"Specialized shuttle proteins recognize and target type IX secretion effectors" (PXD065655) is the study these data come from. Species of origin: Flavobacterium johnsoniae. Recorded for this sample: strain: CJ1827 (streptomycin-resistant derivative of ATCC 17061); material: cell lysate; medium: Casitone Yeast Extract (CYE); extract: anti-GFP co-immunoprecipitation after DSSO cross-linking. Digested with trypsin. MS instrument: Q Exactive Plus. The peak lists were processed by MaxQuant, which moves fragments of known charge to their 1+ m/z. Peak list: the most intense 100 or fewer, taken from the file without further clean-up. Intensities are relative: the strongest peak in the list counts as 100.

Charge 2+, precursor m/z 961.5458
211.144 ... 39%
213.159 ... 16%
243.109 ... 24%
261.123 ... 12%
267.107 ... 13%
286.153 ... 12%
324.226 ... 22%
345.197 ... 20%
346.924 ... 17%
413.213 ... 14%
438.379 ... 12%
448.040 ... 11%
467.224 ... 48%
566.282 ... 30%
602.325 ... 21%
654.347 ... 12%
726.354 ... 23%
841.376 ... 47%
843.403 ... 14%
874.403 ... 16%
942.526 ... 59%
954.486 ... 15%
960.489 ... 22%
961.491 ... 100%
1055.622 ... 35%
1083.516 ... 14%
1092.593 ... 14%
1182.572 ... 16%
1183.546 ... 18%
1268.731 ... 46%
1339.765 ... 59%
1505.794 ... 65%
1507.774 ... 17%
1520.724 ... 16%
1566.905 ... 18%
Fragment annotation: none made
Match: unidentified
Neutral mass: 1921.077 Da